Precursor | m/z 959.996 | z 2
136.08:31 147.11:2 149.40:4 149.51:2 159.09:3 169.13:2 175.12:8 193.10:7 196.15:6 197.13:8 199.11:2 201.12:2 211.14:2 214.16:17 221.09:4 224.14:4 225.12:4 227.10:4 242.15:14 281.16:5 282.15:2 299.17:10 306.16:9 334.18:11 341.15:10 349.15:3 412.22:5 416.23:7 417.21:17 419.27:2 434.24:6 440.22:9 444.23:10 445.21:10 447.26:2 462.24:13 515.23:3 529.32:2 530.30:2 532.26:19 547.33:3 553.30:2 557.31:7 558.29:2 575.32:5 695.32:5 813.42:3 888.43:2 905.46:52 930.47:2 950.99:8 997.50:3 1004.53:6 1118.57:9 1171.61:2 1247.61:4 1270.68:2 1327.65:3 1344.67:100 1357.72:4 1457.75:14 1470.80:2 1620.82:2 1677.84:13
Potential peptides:
- QIGYLPENVPLYPEMR | 0.99
Intensity explained: 86%
Precursor neutral mass: 1917.977 Da
Labelled peaks: y11 at 1344.67 | y7 at 905.46 | Y immonium at 136.08 | y4 at 532.26 | a2 at 214.16 | y12 at 1457.75 | b2 at 242.15 | b4 at 462.24 | y14 at 1677.84 | int. IGY at 334.18 | b3 at 299.17 | b4-NH3 at 445.21 | b4-H2O at 444.23 | int. PEN at 341.15 | y9 at 1118.57 | y2 at 306.16 | int. PENV at 440.22 | int. VP at 197.13 | y1 at 175.12 | prec-H2O++ at 950.99 | b5-H2O at 557.31 | int. GY-CO at 193.10 | a4 at 434.24 | y8 at 1004.53 | y5 at 695.32 | b3-H2O at 281.16 | b5 at 575.32 | y10 at 1247.61 | b2-NH3 at 225.12 | int. PE at 227.10 | int. GY at 221.09 | b2-H2O at 224.14 | a5 at 547.33 | b9-NH3 at 997.50 | y11-NH3 at 1327.65 | y4-NH3 at 515.23 | int. IGYL at 447.26 | y13 at 1620.82 | b5-NH3 at 558.29 | y7-NH3 at 888.43 | int. VP-CO at 169.13 | b3-NH3 at 282.15 | int. LP at 211.14 | int. PE-CO at 199.11

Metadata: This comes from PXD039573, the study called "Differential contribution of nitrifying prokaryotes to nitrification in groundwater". Conditions of this sample: material: groundwater filter biomass (0.2 µm); setting: karstic carbonate rock aquifer groundwater; extract: phenol-chloroform protein extract, in-gel tryptic digest. enzyme=trypsin. Instrument = Q Exactive HF; fragmentation = HCD.